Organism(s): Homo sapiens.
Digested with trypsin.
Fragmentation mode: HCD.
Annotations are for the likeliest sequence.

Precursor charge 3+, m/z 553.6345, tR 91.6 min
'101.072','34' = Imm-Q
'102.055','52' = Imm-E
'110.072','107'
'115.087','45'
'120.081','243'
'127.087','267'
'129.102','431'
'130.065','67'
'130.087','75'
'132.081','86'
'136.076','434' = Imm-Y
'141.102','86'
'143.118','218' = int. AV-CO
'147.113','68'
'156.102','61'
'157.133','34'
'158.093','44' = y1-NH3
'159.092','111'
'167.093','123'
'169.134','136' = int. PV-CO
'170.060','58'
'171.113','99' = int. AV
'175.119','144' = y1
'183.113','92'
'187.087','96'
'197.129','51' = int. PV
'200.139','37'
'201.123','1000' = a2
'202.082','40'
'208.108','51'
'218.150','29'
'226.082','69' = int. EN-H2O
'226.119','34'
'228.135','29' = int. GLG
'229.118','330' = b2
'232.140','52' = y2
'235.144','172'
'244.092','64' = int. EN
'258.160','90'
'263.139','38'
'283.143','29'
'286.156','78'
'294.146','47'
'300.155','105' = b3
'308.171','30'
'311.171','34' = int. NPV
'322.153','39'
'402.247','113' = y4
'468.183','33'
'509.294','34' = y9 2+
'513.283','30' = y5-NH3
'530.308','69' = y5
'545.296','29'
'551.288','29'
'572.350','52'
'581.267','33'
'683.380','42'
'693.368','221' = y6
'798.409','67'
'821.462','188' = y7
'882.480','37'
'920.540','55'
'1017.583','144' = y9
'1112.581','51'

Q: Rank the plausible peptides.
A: DLAVENPVKYQGLGR
Probability: 0.99

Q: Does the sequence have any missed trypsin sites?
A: 1 missed, following K9.

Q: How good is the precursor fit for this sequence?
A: Taking 553.6335 as the calculated m/z, the error equals +1.7 ppm.

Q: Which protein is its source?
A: Mitochondrial chaperone BCS1 (BCS1L, Q9Y276), residues 292 to 306.

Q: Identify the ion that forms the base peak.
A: m/z 201.123 is a2: the first 2 residues (DL), charge 1+, minus CO.